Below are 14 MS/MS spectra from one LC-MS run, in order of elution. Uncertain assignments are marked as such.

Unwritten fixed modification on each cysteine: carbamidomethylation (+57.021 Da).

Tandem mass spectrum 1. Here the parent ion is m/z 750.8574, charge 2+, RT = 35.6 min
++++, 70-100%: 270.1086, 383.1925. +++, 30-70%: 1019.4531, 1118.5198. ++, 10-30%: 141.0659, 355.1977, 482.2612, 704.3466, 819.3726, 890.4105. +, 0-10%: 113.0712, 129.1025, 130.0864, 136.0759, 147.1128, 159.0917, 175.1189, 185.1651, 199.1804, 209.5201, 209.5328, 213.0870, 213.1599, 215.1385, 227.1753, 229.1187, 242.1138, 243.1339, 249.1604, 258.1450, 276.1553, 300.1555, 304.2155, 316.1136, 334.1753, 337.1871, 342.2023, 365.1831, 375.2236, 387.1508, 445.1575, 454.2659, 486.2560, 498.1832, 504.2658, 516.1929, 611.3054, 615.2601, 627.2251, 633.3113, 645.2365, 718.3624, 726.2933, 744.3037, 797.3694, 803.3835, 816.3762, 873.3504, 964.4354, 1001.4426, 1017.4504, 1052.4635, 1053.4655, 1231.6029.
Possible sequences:
* [+26.0157]-GGELVEADAEEVEK (0.85)
* other (0.15)
Error: +0.7 ppm | Explained intensity: 86%
Assignments:
a2: 113.0712
y1-H2O: 129.1025
y1-NH3: 130.0864
b2: 141.0659
y1: 147.1128
int LV-CO: 185.1651
int LV: 213.1599
int EL-CO: 215.1385
int VE: 229.1187
a3: 242.1138
int EL: 243.1339
y2-H2O: 258.1450
b3: 270.1086
y2: 276.1553
int GEL: 300.1555
int EAD: 316.1136
int ELV: 342.2023
a4: 355.1977
b4-H2O: 365.1831
y3: 375.2236
b4: 383.1925
int EADA: 387.1508
int DAEE: 445.1575
a5: 454.2659
b5: 482.2612
y4-H2O: 486.2560
y4: 504.2658
b6: 611.3054
y5: 633.3113
y6: 704.3466
b8: 797.3694
y7: 819.3726
y8: 890.4105
y9-H2O: 1001.4426
y9: 1019.4531
y10: 1118.5198
y11: 1231.6029

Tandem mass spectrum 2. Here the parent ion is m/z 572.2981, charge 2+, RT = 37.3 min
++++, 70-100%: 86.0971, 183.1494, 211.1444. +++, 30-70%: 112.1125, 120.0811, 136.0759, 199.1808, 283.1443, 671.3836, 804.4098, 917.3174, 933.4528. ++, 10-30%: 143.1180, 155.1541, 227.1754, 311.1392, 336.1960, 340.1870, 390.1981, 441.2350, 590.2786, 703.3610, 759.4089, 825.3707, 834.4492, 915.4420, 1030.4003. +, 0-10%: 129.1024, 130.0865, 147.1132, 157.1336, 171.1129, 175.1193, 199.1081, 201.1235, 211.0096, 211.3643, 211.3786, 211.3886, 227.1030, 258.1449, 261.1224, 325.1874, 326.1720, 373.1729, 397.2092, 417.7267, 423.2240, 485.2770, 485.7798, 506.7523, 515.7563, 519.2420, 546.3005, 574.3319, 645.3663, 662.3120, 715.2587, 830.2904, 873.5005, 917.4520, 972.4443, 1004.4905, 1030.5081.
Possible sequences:
* [+26.0157]-IAETLAENEK (0.70)
* other (0.30)
Assignments:
immonium L/I: 86.0971
a1: 112.1125
y1-H2O: 129.1024
y1-NH3: 130.0865
y1: 147.1132
a2: 183.1494
b2: 211.1444
y2-H2O: 258.1449
b3: 340.1870
y3-NH3: 373.1729
y3: 390.1981
b4-H2O: 423.2240
b4: 441.2350
y4: 519.2420
y5: 590.2786
y6: 703.3610
y7: 804.4098
y8-H2O: 915.4420
y8: 933.4528
y9: 1004.4905

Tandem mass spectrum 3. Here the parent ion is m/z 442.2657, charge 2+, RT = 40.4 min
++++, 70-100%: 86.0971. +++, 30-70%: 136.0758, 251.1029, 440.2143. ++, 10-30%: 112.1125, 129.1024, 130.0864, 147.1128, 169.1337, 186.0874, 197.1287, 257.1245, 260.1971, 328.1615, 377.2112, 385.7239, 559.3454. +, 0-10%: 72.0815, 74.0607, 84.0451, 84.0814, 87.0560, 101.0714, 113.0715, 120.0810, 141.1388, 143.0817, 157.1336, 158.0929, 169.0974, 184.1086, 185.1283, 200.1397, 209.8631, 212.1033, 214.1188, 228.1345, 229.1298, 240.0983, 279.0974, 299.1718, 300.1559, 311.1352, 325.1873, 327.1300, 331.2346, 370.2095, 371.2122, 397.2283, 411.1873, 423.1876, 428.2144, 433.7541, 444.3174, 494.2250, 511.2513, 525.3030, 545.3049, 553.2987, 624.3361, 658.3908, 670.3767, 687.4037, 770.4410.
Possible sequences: no reliable match

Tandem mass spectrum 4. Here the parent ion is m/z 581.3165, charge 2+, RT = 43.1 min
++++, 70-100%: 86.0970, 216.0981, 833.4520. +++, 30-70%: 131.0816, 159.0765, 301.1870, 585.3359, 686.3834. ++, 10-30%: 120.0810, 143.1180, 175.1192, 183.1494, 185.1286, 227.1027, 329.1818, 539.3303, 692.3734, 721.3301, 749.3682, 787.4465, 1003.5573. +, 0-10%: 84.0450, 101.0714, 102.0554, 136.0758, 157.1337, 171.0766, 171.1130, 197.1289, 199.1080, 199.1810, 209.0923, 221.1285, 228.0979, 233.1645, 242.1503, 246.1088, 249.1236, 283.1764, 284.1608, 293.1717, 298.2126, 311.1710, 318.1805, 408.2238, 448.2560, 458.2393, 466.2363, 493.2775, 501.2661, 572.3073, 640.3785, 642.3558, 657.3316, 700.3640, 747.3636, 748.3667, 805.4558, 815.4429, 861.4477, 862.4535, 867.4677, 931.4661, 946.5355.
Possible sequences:
* SAGLFTPS[+27.9949]VVR (0.85)
* other (0.15)
Error: -0.5 ppm | Explained intensity: 70%
Assignments:
immonium L/I: 86.0970
immonium F: 120.0810
a2: 131.0816
int GL-CO: 143.1180
b2: 159.0765
int GL: 171.1130
y1: 175.1192
int TP: 199.1080
b3: 216.0981
int FT-CO: 221.1285
int AGL: 242.1503
int FT: 249.1236
y5++: 293.1717
a4: 301.1870
b4-H2O: 311.1710
int GLF: 318.1805
b4: 329.1818
y7-H2O++: 408.2238
b5-H2O: 458.2393
y9-H2O++: 493.2775
prec-H2O++: 572.3073
y5: 585.3359
y6: 686.3834
y7-H2O: 815.4429
y7: 833.4520
y8: 946.5355
y9: 1003.5573

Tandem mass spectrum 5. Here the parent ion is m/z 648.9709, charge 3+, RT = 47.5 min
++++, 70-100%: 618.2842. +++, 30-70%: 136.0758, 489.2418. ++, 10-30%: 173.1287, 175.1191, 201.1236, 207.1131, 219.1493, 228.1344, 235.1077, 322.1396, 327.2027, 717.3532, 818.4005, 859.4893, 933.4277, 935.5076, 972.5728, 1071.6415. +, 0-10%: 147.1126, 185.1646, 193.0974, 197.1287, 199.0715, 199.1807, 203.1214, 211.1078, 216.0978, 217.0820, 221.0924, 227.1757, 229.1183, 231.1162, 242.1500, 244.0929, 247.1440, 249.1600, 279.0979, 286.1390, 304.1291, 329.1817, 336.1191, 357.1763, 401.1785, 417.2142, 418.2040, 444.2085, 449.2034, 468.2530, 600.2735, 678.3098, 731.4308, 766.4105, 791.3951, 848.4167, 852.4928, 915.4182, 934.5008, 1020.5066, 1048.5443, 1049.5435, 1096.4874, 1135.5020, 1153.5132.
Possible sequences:
* AYSLQDLGYDTVEANER as its M+1 isotope (0.99)
Explained intensity: 70%
Assignments:
immonium Y: 136.0758
int SL-CO: 173.1287
y1: 175.1191
int GY-CO: 193.0974
int DT-H2O: 199.0715
int SL: 201.1236
a2: 207.1131
int QD-CO: 216.0978
int DT: 217.0820
int GY: 221.0924
int DL: 229.1183
b2: 235.1077
int LQ: 242.1500
int QD: 244.0929
int YD: 279.0979
int DLG: 286.1390
b3-H2O: 304.1291
b3: 322.1396
int SLQ: 329.1817
int GYD: 336.1191
int LQD: 357.1763
y3-NH3: 401.1785
b4-H2O: 417.2142
y3: 418.2040
int SLQD: 444.2085
int DLGY: 449.2034
y4: 489.2418
y5-H2O: 600.2735
y5: 618.2842
b6: 678.3098
y6: 717.3532
b7: 791.3951
y7: 818.4005
b8: 848.4167
y8-H2O: 915.4182
y8: 933.4277
y9: 1096.4874
y10-H2O: 1135.5020
y10: 1153.5132

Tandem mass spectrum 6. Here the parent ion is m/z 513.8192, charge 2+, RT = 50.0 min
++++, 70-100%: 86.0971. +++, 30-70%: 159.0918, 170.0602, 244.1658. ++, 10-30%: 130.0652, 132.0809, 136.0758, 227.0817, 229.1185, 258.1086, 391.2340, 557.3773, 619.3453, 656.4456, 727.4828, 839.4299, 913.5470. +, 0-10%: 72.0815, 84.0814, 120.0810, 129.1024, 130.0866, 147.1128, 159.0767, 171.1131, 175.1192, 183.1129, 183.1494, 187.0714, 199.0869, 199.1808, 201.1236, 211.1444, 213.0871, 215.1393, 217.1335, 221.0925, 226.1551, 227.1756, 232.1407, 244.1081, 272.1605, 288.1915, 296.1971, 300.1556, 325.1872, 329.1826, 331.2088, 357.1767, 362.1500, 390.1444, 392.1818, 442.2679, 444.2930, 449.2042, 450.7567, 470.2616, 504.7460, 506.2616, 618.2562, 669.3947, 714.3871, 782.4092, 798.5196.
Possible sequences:
* IN[+0.9840]AAVLLVGR (0.99)
Error: +0.5 ppm | Explained intensity: 41%
Assignments:
immonium V: 72.0815
immonium L/I: 86.0971
y1: 175.1192
a2: 201.1236
b2: 229.1185
y2: 232.1407
int N[+0.9840]AA: 258.1086
a3: 272.1605
b3: 300.1556
y3: 331.2088
int N[+0.9840]AAV: 357.1767
a5: 442.2679
y4: 444.2930
b5: 470.2616
y5: 557.3773
y6: 656.4456
y7: 727.4828
y8: 798.5196
y9: 913.5470

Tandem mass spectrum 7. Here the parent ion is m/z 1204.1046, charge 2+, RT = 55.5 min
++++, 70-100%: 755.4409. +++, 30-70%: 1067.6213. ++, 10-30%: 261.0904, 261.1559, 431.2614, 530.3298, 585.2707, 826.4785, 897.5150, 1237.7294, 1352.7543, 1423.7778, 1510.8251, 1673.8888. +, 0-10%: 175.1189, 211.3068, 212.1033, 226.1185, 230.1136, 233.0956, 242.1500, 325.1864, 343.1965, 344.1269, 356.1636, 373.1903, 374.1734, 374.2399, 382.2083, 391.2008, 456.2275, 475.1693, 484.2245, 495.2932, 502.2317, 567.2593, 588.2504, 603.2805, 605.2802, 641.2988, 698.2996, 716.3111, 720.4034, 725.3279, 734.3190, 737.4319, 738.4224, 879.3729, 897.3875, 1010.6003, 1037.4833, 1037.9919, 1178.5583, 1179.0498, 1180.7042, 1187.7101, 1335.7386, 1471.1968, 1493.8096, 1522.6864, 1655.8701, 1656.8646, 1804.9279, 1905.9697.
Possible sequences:
* EMLQTMYSAN[+0.9840]GIGLAAPQVGINK (0.99)
Error: +1.0 ppm | Explained intensity: 81%
Assignments:
int QT-H2O: 212.1033
int PQ: 226.1185
int QT: 230.1136
a2: 233.0956
int LQ: 242.1500
b2: 261.0904
y2: 261.1559
int PQV: 325.1864
int LQT: 343.1965
b3-H2O: 356.1636
int MLQ: 373.1903
b3: 374.1734
y3: 374.2399
int PQVG: 382.2083
y4: 431.2614
b4-H2O: 484.2245
int PQVGI: 495.2932
b4: 502.2317
y5: 530.3298
b5-H2O: 585.2707
b5: 603.2805
b6-H2O: 716.3111
b6: 734.3190
y7: 755.4409
y8: 826.4785
b7-H2O: 879.3729
b7: 897.3875
y9: 897.5150
y10: 1010.6003
y11: 1067.6213
y12: 1180.7042
y13: 1237.7294
y14-NH3: 1335.7386
y14: 1352.7543
y16-NH3: 1493.8096
y16: 1510.8251
y17-H2O: 1655.8701
y17-NH3: 1656.8646
y17: 1673.8888
y18: 1804.9279
y19: 1905.9697

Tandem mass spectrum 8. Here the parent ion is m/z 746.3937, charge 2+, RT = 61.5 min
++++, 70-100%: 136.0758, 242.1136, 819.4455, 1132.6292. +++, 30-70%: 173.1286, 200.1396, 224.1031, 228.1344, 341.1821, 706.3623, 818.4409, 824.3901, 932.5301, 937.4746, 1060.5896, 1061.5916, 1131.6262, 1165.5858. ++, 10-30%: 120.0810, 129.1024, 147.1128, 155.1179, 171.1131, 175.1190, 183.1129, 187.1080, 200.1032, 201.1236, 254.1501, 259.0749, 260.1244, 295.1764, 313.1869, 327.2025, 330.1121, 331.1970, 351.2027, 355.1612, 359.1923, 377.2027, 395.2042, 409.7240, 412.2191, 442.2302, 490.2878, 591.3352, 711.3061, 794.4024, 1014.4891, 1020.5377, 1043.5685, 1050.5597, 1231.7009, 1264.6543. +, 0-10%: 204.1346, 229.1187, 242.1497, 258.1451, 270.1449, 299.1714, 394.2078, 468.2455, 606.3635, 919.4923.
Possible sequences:
* NLVDIILSNN[+0.9840]GYR (0.95)
* NLVDIILSN[+0.9840]NGYR (0.05)
Positional isomers that this scan does not fully resolve.
Error: -0.0 ppm | Explained intensity: 26%
Assignments (top candidate):
immonium Y: 136.0758
y1: 175.1190
a2: 200.1396
b2: 228.1344
b3: 327.2025
y3: 395.2042
b4: 442.2302
y6: 711.3061
y7: 824.3901
y8: 937.4746
y9: 1050.5597
y10: 1165.5858
y11: 1264.6543

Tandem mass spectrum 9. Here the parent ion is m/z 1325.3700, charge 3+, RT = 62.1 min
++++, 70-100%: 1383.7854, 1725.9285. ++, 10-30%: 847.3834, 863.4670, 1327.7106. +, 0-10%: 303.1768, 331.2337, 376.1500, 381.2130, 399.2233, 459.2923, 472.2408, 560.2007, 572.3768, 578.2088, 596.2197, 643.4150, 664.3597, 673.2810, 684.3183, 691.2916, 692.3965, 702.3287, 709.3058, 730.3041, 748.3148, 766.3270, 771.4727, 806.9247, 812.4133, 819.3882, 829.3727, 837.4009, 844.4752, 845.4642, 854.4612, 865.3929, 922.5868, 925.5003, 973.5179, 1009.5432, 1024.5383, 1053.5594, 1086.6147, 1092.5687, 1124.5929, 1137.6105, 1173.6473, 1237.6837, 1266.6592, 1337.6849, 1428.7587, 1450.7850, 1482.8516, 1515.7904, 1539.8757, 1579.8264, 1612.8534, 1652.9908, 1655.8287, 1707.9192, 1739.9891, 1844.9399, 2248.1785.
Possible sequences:
* SGLLGVSGLSADLRTILQAKAEGNEQAQLAYVMYIHR as its M+1 isotope (0.20)
* SGLLGVSGLSADLRTILQAKAEGN[+0.9840]EQAQLAYVMYIHR (0.05)
* other (0.75)
Assignments (top candidate):
y5-NH3: 702.3287

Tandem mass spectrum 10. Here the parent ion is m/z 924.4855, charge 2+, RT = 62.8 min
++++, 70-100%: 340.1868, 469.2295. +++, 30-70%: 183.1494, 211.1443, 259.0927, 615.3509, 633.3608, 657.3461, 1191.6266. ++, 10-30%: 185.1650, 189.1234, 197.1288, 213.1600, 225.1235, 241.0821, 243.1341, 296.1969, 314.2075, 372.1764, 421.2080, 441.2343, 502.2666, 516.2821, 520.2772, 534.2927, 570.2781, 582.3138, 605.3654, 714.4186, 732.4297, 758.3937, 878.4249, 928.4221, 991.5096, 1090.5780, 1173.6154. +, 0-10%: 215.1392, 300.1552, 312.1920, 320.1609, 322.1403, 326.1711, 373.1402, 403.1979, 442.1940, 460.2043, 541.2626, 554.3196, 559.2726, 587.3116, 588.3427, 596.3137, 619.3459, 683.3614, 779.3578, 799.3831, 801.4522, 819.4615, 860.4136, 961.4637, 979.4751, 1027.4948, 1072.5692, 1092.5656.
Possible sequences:
* LVTYGVVSGDVTPIEEIG (0.99)
Error: +0.0 ppm | Explained intensity: 63%
Assignments:
a2: 185.1650
y2: 189.1234
b2: 213.1600
b3-H2O: 296.1969
y3-H2O: 300.1552
int TPI: 312.1920
b3: 314.2075
int YGV: 320.1609
int TYG: 322.1403
int PIE: 340.1868
int IEE: 372.1764
int VTYG: 421.2080
int TPIE: 441.2343
int PIEE: 469.2295
b5-H2O: 516.2821
b5: 534.2927
int PIEEI: 582.3138
a6: 605.3654
b6-H2O: 615.3509
b6: 633.3608
y6: 657.3461
b7-H2O: 714.4186
b7: 732.4297
y7: 758.3937
b8-H2O: 801.4522
b8: 819.4615
b10: 991.5096
b11-H2O: 1072.5692
b11: 1090.5780
b12-H2O: 1173.6154
b12: 1191.6266

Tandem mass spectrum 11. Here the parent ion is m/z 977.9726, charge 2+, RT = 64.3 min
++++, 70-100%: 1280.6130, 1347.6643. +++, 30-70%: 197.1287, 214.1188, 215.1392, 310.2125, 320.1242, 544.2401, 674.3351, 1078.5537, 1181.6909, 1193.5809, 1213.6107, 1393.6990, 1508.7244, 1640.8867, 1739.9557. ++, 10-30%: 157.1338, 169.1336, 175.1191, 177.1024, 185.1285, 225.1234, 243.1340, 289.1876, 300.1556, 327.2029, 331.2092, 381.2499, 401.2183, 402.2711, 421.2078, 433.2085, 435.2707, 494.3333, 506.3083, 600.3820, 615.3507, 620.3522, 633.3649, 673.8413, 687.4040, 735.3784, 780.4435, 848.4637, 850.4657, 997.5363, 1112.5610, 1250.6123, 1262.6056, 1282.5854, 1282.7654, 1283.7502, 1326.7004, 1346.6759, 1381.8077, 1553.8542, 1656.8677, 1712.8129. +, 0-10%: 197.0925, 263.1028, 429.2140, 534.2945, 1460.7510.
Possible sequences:
* ELGFDLSDTELN[+0.9840]NAFIR (0.95)
Error: -0.7 ppm | Explained intensity: 37%
Assignments:
y1: 175.1191
a2: 215.1392
b2-H2O: 225.1234
b2: 243.1340
b3: 300.1556
int GFD: 320.1242
b4-H2O: 429.2140
int LGFD: 433.2085
y3: 435.2707
y4: 506.3083
b5-H2O: 544.2401
y5: 620.3522
y6: 735.3784
y7: 848.4637
y9: 1078.5537
y10: 1193.5809
y11-H2O: 1262.6056
y11: 1280.6130
y12: 1393.6990
y13: 1508.7244
y15: 1712.8129

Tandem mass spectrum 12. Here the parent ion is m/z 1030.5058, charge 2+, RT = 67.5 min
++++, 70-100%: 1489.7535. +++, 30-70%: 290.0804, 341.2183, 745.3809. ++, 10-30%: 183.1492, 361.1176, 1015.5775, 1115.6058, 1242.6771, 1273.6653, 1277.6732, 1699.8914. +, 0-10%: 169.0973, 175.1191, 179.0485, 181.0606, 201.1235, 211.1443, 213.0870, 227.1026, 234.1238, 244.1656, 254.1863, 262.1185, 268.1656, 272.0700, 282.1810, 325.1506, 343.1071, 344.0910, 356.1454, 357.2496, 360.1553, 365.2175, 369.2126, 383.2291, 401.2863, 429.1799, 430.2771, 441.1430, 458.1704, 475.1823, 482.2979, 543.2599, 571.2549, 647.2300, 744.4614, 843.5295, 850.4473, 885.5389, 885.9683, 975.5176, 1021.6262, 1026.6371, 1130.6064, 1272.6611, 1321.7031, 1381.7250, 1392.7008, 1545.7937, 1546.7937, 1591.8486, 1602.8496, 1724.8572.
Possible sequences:
* CQ[+0.9840]APIPDFDGDVTLEILR (0.99)
Error: +1.9 ppm | Explained intensity: 67%
Assignments:
int AP: 169.0973
y1: 175.1191
int PI-CO: 183.1492
int VT: 201.1235
int PI: 211.1443
int PD: 213.0870
b2-H2O: 272.0700
int API: 282.1810
b2: 290.0804
b3-H2O: 343.1071
b3-NH3: 344.0910
int PDF: 360.1553
b3: 361.1176
y3: 401.2863
b4-NH3: 441.1430
b4: 458.1704
int PDFD: 475.1823
a5: 543.2599
b5: 571.2549
int PDFDGD: 647.2300
y6: 744.4614
y13++: 745.3809
y7: 843.5295
y15++: 850.4473
y16++: 885.9683
y9: 1015.5775
y10: 1130.6064
y11: 1277.6732
y12: 1392.7008
y13: 1489.7535
y14: 1602.8496
y15: 1699.8914

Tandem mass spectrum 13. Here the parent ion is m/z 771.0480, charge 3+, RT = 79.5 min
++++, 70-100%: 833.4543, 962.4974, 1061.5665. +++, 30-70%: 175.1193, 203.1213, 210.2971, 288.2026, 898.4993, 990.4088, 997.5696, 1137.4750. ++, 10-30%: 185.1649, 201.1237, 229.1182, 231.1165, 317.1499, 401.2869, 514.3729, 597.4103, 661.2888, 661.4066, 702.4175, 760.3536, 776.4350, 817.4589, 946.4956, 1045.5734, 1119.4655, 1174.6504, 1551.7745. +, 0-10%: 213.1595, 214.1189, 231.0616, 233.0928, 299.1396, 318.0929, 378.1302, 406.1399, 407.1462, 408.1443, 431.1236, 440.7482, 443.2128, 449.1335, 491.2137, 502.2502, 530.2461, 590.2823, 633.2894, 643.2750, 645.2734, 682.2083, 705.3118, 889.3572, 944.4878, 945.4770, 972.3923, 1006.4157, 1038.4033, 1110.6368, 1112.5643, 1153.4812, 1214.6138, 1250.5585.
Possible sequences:
* VMSN[+0.9840]DLVDDFIVEGDM[+15.9949]LILR (0.95)
Error: +4.3 ppm | Explained intensity: 76%
Assignments:
y1: 175.1193
int LV-CO: 185.1649
int DL-CO: 201.1237
a2: 203.1213
int LV: 213.1595
int DL: 229.1182
int N[+0.9840]D: 231.0616
b2: 231.1165
y2: 288.2026
int SN[+0.9840]D: 318.0929
int DDF: 378.1302
y3: 401.2869
int N[+0.9840]DLV: 443.2128
int MSN[+0.9840]D: 449.1335
int DDFI: 491.2137
y4: 514.3729
y5-CH4SO: 597.4103
a6: 633.2894
b6-H2O: 643.2750
b6: 661.2888
y5: 661.4066
b7: 760.3536
y6: 776.4350
y7: 833.4543
y8-CH4SO: 898.4993
y8-H2O: 944.4878
y8-NH3: 945.4770
y8: 962.4974
b9-H2O: 972.3923
b9: 990.4088
y9-CH4SO: 997.5696
y9: 1061.5665
b10-H2O: 1119.4655
b10: 1137.4750
y10: 1174.6504
b11: 1250.5585
y13: 1551.7745

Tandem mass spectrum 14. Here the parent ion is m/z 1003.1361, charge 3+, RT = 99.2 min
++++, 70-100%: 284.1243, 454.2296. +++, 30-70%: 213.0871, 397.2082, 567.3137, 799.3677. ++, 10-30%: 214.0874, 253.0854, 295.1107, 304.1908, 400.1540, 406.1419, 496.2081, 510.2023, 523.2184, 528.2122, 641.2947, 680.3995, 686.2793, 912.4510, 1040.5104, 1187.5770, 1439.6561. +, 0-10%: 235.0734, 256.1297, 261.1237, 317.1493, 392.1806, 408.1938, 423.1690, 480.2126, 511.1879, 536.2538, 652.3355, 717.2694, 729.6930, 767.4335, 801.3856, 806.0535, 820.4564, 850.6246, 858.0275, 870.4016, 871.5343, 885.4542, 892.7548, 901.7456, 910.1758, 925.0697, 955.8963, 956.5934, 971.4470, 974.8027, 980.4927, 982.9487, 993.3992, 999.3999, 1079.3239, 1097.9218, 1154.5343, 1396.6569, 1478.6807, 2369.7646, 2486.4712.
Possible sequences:
* [+26.0157]-DAALGLLSAEDANETAPYFDYIIQFM[+15.9949]S (0.90)
Error: +0.7 ppm | Explained intensity: 74%
Assignments:
b2: 213.0871
y2-H2O: 235.0734
y2: 253.0854
a3: 256.1297
int PY: 261.1237
b3: 284.1243
int FM[+15.9949]: 295.1107
int DYI: 392.1806
b4: 397.2082
y3: 400.1540
int PYF: 408.1938
int QFM[+15.9949]: 423.1690
b5: 454.2296
y4-H2O: 510.2023
y4-NH3: 511.1879
int PYFD: 523.2184
y4: 528.2122
int IQFM[+15.9949]: 536.2538
b6: 567.3137
y5: 641.2947
b7: 680.3995
int PYFDY: 686.2793
b8: 767.4335
int PYFDYI: 799.3677
b9-H2O: 820.4564
b14: 1396.6569
y11: 1439.6561

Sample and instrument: Origin (species): Synechocystis sp. PCC 6803 substr. GT-I. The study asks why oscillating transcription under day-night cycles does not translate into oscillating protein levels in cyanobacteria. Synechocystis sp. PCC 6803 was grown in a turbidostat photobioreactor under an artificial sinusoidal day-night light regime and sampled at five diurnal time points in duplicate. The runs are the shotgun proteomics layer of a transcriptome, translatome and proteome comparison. Experimental condition: strain: PCC 6803 substrain GT-I; material: cells; medium: BG-11; setting: turbidostat photobioreactor, artificial day-night light regime, 7% CO2. Protease used: trypsin. Instrument and fragmentation method: Q Exactive HF, HCD.